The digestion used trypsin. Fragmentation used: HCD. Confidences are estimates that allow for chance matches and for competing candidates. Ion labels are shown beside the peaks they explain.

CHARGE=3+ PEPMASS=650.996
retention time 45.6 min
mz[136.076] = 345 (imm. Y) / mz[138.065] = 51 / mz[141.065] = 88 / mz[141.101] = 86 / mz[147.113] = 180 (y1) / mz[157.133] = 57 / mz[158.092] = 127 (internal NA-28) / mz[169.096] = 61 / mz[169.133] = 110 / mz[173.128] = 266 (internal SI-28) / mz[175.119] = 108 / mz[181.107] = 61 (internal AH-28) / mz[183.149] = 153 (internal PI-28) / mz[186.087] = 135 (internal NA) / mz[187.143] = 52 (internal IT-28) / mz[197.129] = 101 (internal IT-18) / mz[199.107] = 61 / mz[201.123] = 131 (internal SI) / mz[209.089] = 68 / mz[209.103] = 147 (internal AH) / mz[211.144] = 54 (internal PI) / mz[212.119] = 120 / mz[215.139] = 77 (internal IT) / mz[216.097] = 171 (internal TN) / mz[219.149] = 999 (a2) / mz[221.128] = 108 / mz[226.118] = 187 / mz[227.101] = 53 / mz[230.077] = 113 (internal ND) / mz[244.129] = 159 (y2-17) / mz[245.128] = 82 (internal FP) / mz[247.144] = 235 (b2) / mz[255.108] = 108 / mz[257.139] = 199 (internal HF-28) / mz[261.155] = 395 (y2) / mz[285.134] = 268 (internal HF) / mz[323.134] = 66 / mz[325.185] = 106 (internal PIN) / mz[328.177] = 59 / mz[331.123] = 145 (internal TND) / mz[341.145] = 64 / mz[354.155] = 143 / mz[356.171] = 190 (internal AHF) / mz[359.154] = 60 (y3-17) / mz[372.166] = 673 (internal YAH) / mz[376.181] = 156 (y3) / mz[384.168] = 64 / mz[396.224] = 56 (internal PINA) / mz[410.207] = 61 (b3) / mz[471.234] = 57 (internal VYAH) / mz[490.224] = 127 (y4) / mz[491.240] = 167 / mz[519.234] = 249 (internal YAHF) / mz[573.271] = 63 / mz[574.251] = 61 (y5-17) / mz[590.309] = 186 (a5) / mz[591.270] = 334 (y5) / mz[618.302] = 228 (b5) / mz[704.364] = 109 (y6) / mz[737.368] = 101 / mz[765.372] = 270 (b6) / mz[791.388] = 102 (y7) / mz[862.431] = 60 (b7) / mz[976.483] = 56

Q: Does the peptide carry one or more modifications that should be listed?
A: No modifications to list.

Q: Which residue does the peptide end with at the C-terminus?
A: It is lysine (K).

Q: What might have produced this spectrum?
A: FVYAHFPINASITNDNK [confident, 99%]

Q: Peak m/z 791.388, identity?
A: You are looking at y7 at m/z 791.388, which corresponds to the last 7 residues (SITNDNK), charge 1+.

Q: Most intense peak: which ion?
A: The ion a2 gives the peak at m/z 219.149; it corresponds to the first 2 residues (FV), charge 1+, minus CO.

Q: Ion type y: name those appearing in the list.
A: y1, y2, y3, y4, y5, y6 and y7.